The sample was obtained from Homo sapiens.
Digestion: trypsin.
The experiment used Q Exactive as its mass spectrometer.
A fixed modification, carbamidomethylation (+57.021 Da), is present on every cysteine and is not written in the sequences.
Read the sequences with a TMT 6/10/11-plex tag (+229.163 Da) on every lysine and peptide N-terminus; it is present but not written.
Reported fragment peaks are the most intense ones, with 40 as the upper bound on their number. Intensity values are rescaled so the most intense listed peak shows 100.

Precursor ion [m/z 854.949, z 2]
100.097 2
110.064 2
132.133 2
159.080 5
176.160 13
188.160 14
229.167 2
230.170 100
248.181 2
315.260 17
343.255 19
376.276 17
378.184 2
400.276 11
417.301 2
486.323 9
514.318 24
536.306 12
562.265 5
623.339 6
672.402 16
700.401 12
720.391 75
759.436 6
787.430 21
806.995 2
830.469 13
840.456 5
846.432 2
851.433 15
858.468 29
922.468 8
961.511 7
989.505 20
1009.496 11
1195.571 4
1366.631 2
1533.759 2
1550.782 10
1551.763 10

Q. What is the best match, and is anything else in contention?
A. LGNWSAMPSCK, very high

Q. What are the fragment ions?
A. 230.170 is intact tag, 315.260 is a1, 343.255 is b1, 376.276 is y1, 400.276 is b2, 486.323 is a3, 514.318 is b3, 536.306 is y2, 623.339 is y3, 672.402 is a4, 700.401 is b4, 720.391 is y4, 759.436 is a5, 787.430 is b5, 830.469 is a6, 840.456 is b6-H2O, 846.432 is parent-NH3++, 851.433 is y5, 858.468 is b6, 922.468 is y6, 961.511 is a7, 989.505 is b7, 1009.496 is y7, 1195.571 is y8, 1366.631 is y10

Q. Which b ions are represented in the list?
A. b1, b2, b3, b4, b5, b6 and b7.

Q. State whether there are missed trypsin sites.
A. No, none.

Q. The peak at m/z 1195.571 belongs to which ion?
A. At m/z 1195.571: y8, corresponding to the last 8 residues (WSAMPSCK), charge 1+.

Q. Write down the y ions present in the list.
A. y1, y2, y3, y4, y5, y6, y7, y8 and y10.